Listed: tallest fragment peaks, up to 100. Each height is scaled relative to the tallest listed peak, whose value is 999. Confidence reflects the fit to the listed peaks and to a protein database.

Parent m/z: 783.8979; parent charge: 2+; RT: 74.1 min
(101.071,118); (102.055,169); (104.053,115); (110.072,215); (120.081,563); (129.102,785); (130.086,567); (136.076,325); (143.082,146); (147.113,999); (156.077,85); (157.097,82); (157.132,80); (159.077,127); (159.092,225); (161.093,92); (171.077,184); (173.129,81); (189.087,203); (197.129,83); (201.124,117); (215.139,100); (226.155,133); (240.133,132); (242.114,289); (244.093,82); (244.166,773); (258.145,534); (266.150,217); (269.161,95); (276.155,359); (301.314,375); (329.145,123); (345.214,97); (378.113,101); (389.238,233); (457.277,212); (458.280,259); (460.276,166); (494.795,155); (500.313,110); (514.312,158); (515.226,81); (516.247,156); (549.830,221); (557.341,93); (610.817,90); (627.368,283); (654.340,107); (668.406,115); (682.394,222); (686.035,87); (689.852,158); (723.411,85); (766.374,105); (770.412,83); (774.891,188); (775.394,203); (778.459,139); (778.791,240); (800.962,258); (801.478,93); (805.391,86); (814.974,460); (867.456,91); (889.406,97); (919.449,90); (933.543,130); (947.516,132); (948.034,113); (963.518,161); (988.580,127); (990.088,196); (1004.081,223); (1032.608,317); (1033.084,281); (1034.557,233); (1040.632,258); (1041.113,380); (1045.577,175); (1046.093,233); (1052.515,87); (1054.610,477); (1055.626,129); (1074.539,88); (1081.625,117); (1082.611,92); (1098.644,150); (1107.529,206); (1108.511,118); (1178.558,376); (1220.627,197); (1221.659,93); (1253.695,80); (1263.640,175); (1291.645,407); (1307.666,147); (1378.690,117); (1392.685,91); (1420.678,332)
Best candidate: STASWAERFAALEK (99%)
Calculated monoisotopic mass: 1565.7838 Da | Precursor mass error: -1.6 ppm | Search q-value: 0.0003 | Protein's organism: Mus musculus | Precursor neutral mass: 1565.781 Da
Peak annotations:
147.11,y1
129.10,y1-H2O
130.09,y1-NH3
120.08,Imm-F
258.15,y2-H2O
1291.65,b12
1178.56,b11
276.16,y2
1420.68,b13
242.11,b3-H2O
389.24,y3
1034.56,y9
159.09,Imm-W
1107.53,b10
189.09,b2
775.39,prec-NH3²⁺
1220.63,y10
774.89,prec-H2O²⁺
171.08,b2-H2O
1263.64,a12
102.06,Imm-E
460.28,y4
963.52,y8
689.85,y12²⁺
1307.67,y11
329.15,b4-H2O
1378.69,y12
654.34,y11²⁺
889.41,b8
161.09,a2
1392.69,a13
610.82,y10²⁺
515.23,b5-H2O

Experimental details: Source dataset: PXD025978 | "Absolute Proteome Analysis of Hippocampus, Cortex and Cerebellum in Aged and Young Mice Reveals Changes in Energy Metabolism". The sample originates from Mus musculus. Protease: trypsin. Spectra were recorded on Q Exactive HF using HCD fragmentation.